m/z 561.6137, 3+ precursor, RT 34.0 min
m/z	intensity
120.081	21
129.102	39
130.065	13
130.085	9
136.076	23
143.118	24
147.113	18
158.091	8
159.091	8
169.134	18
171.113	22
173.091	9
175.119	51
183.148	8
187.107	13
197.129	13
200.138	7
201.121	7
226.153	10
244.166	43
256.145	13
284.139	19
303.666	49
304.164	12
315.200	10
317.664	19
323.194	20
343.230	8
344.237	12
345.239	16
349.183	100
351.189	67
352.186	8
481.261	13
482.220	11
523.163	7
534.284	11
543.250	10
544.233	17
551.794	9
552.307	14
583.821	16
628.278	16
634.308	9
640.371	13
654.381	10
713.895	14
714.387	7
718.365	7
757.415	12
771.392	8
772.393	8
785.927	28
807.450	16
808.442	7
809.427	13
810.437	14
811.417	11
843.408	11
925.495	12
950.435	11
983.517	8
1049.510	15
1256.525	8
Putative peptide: RGHPWVDDYELAPK - near certain, 99%
Explained intensity: 30% | Cleavages seen: 7 of 13 | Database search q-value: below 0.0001 | Order taken from the database: R1-H3, P4-W5, V6-D8, Y9-E10
Marked peaks: y1-H2O = 129.10; y1-NH3 = 130.09; immonium Y = 136.08; y1 = 147.11; immonium W = 159.09; y2-H2O = 226.15; y2 = 244.17; y3 = 315.20; b5^2 = 317.66; a3 = 323.19; b3 = 351.19; y6-NH3^2 = 352.19; b8^2 = 482.22; internal DDYE = 523.16; b10^2 = 628.28; y9 = 1049.51

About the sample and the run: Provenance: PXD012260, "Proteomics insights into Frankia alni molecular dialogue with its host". Sample from Frankia alni ACN14a. Sample details: strain: ACN14a. Protease for the digest: trypsin. The spectra were recorded on Q Exactive.